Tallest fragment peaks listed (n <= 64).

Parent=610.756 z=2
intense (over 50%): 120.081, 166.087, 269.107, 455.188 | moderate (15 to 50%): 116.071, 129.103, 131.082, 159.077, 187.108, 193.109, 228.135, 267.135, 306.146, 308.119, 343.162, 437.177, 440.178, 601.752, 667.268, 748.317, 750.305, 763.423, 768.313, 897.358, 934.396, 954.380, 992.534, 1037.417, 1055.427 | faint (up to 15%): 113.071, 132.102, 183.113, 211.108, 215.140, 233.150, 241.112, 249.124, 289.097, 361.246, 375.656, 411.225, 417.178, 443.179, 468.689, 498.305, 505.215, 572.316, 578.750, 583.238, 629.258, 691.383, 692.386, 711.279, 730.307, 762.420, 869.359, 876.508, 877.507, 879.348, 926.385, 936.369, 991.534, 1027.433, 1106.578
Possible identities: {"HMWPDTEGTF": "99%"}
Modifications: none
Monoisotopic mass: 1219.4968 Da
Matched intensity: 68%
Backbone bonds with an ion: 7 of 9
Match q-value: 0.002
Protein match: Ceruloplasmin (CP, P00450)
Position in protein: 686-695
Measured neutral mass: 1219.497 Da
Order not fixed by the main ion series: H1-M2, P4-D5
Annotated peaks: 120.081 [immonium F] | 131.082 [int GT-CO] | 159.077 [int GT] | 166.087 [y1+] | 241.112 [a2+] | 249.124 [y2-H2O+] | 267.135 [y2+] | 269.107 [b2+] | 306.146 [y3-H2O+] | 375.656 [b6-H2O++] | 437.177 [b3-H2O+] | 440.178 [b7-H2O++] | 443.179 [int PDTE] | 455.188 [b3+] | 468.689 [b8-H2O++] | 601.752 [parent-H2O++] | 667.268 [b5+] | 748.317 [y7-H2O+] | 750.305 [b6-H2O+] | 768.313 [b6+] | 869.359 [a7+] | 879.348 [b7-H2O+] | 897.358 [b7+] | 926.385 [a8+] | 934.396 [y8-H2O+] | 936.369 [b8-H2O+] | 954.380 [b8+] | 1027.433 [a9+] | 1037.417 [b9-H2O+] | 1055.427 [b9+]
Another precursor seems to contribute: LNDLAGC(cam)IKTL (2+, m/z 609.33): 132.102 [y1+] | 228.135 [b2+] | 233.150 [y2+] | 343.162 [b3+] | 361.246 [y3+] | 691.383 [y6+] | 762.420 [y7+]

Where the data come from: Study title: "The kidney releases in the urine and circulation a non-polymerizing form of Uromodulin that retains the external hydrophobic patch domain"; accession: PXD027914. Organism: Homo sapiens. Experimental condition: method: Orbitrap Fusion Lumos, chymotrypsin digest, EThcD. The peptides come from proteins digested with chymotrypsin. Precursor fragmentation: HCD.